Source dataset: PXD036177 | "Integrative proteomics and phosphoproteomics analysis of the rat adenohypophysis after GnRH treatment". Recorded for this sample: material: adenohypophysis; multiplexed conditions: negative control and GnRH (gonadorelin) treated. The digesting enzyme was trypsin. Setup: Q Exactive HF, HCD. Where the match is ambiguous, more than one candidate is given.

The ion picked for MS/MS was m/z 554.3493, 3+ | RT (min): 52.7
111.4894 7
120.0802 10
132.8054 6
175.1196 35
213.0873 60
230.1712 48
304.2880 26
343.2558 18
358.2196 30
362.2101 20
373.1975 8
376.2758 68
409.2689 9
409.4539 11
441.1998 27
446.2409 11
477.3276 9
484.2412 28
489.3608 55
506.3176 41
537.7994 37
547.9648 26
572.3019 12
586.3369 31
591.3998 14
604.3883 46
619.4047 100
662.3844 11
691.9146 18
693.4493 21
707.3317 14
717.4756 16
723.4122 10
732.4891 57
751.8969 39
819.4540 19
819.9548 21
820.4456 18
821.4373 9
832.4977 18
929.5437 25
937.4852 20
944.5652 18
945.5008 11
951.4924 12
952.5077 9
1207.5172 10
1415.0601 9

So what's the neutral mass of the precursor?
Computed: 1660.026 Da. Method: (m/z − 1.00728) × 3.

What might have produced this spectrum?
[+229.1629]-IYLIPDIDLK[+229.1629] (99%)

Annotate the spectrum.
- 376.2758: y1
- 489.3608: y2
- 604.3883: y3
- 717.4756: y4
- 832.4977: y5
- 929.5437: y6
- 343.2558: b1
- 506.3176: b2
- 619.4047: b3
- 732.4891: b4
- 944.5652: b6
- 591.3998: a3
- 213.0873: internal PD
- 441.1998: internal PDID
- 230.1712: whole tag

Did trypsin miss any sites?
None present.